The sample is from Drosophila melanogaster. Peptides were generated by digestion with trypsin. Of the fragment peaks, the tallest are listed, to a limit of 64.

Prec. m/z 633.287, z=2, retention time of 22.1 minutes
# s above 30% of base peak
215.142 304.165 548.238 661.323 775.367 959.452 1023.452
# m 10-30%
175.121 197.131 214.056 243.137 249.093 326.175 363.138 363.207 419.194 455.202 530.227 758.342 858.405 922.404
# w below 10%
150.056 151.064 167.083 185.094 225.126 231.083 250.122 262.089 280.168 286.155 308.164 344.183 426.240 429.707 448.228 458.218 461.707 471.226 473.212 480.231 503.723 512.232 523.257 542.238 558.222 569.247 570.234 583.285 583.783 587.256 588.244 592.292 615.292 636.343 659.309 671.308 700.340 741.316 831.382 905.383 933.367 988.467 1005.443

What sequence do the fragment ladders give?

The precursor's neutral mass is 1264.559 Da, given m/z 633.287 and charge 2+.

From the C-terminus, the y series, with water plus one proton (19.018) as its origin:
y1 175.121: +156.103 = R
y2 304.165: +129.044 = E
y3 419.194: +115.029 = D
y4 548.238: +129.044 = E
y5 661.323: +113.085 = L/I
y6 775.367: +114.044 = N
y7 922.404: +147.037 = M(+15.99)
y8 1023.452: +101.048 = T
Difference between MH+ and the last y ion: 242.11 = maybe E + L/I, or N + Q; order not shown

The b ladder begins at 1.007 (a proton) and is read from the N-terminus:
b2 243.137: +242.130 = maybe E + L/I, or K + N; order not shown
b3 344.183: +101.046 = T

Sequence with mass gaps: [242.130]TM(ox)NLEDER. Leu and Ile weigh the same, so both are written L.

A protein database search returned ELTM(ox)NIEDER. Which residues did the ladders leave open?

The gap of 242.130 is EL, calculated 242.127.
Calculated mass 1264.561 Da; observed 1264.559 Da.

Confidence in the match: 99%
Ions assigned: [(175.121, "y1"), (215.142, "a2"), (225.126, "b2-H2O"), (231.083, "internal TM(ox)-H2O"), (243.137, "b2"), (249.093, "internal TM(ox)"), (262.089, "internal M(ox)N"), (286.155, "y2-H2O"), (304.165, "y2"), (326.175, "b3-H2O"), (344.183, "b3"), (363.138, "internal TM(ox)N"), (419.194, "y3"), (429.707, "y7-CH4SO++"), (461.707, "y7++"), (473.212, "b4-H2O"), (480.231, "y8-CH4SO++"), (503.723, "y8-NH3++"), (512.232, "y8++"), (530.227, "y4-H2O"), (548.238, "y4"), (587.256, "b5-H2O"), (588.244, "b5-NH3"), (661.323, "y5"), (700.340, "b6-H2O"), (758.342, "y6-NH3"), (775.367, "y6"), (858.405, "y7-CH4SO"), (905.383, "y7-NH3"), (922.404, "y7"), (959.452, "y8-CH4SO"), (1005.443, "y8-H2O"), (1023.452, "y8")]